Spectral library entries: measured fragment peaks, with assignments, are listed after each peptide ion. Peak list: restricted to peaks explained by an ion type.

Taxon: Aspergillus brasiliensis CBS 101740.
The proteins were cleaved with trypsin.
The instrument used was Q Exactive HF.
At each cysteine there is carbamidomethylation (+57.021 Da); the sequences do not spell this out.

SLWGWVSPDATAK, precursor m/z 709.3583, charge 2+
129.1029 <11> y1-H2O
159.0914 <100> immonium W
173.1287 <30> a2
201.1236 <12> b2
244.1073 <9> int(WG)
390.2345 <10> y4
430.1879 <6> int(WGW)
444.2247 <10> b4
602.3166 <24> y6
689.3434 <40> y7
788.4124 <35> y8
974.4902 <9> y9
1031.5150 <26> y10
Est. probability: 0.99